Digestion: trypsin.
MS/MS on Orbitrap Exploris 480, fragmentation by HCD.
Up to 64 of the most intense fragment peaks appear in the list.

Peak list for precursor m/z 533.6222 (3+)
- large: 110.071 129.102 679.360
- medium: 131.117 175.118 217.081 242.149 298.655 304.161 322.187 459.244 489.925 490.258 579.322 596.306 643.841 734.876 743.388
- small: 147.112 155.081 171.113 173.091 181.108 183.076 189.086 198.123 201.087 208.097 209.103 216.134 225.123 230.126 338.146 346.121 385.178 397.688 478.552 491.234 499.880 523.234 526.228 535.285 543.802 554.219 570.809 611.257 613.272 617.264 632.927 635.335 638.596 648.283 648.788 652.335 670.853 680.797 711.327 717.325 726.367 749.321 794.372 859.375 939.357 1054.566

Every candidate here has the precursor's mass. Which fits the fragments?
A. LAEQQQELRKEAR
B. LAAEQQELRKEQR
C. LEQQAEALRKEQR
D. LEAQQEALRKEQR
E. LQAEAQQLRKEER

E (LQAEAQQLRKEER). Count the b and y ions that match: 3 for A, 3 for B, 2 for C, 3 for D and 8 for E.

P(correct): 99%
Ion assignments:
- y1, 175.118
- y3-H2O^2, 208.097
- b2-NH3, 225.123
- b2, 242.149
- y2, 304.161
- y8-NH3^2, 535.285
- y8^2, 543.802
- y9-NH3^2, 570.809
- y9^2, 579.322
- y10-NH3^2, 635.335
- y10^2, 643.841
- y11-NH3^2, 670.853
- y11^2, 679.360
- y12-NH3^2, 734.876
- y12^2, 743.388